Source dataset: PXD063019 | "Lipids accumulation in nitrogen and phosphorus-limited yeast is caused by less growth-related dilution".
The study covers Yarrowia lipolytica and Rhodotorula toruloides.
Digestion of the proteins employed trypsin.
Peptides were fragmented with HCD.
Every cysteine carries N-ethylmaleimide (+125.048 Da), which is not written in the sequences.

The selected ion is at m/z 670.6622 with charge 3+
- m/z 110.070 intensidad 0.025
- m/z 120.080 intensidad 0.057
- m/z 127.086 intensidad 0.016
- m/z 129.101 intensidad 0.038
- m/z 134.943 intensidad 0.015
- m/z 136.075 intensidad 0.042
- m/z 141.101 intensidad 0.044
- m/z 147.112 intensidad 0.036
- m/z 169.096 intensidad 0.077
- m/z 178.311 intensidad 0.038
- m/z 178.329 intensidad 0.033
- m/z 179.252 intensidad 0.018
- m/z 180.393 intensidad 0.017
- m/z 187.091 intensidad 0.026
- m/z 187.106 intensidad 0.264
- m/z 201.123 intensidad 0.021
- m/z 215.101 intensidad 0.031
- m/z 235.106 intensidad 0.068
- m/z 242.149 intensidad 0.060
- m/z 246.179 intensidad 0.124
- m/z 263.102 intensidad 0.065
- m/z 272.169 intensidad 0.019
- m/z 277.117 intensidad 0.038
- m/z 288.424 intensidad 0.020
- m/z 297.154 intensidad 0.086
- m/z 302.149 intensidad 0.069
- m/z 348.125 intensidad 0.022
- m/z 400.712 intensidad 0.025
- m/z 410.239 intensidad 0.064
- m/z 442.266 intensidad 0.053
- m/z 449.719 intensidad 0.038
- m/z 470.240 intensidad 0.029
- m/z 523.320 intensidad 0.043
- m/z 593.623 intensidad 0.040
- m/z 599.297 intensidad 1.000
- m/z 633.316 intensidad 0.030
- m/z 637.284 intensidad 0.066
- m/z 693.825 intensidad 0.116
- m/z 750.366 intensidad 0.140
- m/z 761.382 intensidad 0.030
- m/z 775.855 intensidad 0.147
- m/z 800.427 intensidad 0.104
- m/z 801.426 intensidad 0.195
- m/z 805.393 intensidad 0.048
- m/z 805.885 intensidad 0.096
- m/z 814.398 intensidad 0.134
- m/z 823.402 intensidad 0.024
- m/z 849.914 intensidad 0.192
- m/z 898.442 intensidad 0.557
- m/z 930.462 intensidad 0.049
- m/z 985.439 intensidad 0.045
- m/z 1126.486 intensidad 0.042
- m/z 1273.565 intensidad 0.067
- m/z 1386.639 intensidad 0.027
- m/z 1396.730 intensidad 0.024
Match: DVPAQLLFCHQGQSDVK
Est. probability: 0.99
Could also be: none found
Modifications: only the fixed ones
Theoretical neutral mass: 2008.9677 Da
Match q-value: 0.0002
Order not shown by the fragments: D1-V2, G12-D15
Peak assignments: 110.070: H immonium; 120.080: F immonium; 129.101: y1-H2O; 141.101: PA-CO internal; 147.112: y1; 169.096: PA internal; 187.106: a2; 215.101: b2; 242.149: QL internal; 246.179: y2; 297.154: PAQ internal; 410.239: PAQL internal; 449.719: y8²⁺; 523.320: PAQLL internal; 599.297: y15³⁺; 633.316: y6; 637.284: y10²⁺; 693.825: y11²⁺; 750.366: y12²⁺; 761.382: y7; 805.393: y13-H2O²⁺; 805.885: y13-NH3²⁺; 814.398: y13²⁺; 849.914: y14²⁺; 898.442: y8; 1126.486: y9; 1273.565: y10; 1386.639: y11